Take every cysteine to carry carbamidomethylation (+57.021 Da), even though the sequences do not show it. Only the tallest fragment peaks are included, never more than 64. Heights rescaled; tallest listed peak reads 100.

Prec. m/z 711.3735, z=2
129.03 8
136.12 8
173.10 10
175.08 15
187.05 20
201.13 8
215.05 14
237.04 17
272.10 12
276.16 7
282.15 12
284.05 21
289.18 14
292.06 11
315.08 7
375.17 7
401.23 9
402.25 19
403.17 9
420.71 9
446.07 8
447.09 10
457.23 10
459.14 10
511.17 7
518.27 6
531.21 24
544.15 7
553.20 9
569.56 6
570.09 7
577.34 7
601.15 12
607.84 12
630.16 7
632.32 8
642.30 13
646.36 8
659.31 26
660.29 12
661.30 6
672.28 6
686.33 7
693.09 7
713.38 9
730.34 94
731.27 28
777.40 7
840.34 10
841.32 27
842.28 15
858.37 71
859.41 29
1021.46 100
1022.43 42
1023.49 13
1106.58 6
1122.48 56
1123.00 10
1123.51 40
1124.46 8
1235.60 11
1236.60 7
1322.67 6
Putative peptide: VSLTYQAQELNR
ID confidence: confident
Other possibilities: none
Mods: none
Elemental formula: C61H100N18O21
Monoisotopic mass: 1420.7310 Da
Precursor mass error: +1.0 ppm
Bonds covered: 11 of 11
From protein: Uncharacterized protein (Tery_3250, Q10ZG0)
Residues: 104-115
Organism: Trichodesmium erythraeum
Neutral mass: 1420.732 Da
Residues whose order the peaks leave open: none
Peak identities: 136.12 is immonium Y | 175.08 is y1 | 187.05 is b2 | 272.10 is y2-17 or a3 | 282.15 is b3-18 | 289.18 is y2 | 401.23 is b4 | 402.25 is y3 | 420.71 is y7-18(2+) | 511.17 is y8(2+) | 531.21 is y4 | 642.30 is y5-17 | 659.31 is y5 | 660.29 is y5 M+1 | 713.38 is y6-17 | 730.34 is y6 | 731.27 is y6 M+1 | 840.34 is y7-18 | 841.32 is y7-17 | 842.28 is y7-17 M+1 | 858.37 is y7 | 859.41 is y7 M+1 | 1021.46 is y8 | 1022.43 is y8 M+1 | 1122.48 is y9 | 1235.60 is y10 | 1236.60 is y10 M+1 | 1322.67 is y11

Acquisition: The biological material was derived from Trichodesmium erythraeum IMS101. The proteins were cleaved with trypsin. These spectra were measured on Orbitrap Fusion. Fragments were measured at unit resolution, so match them within 0.5 m/z.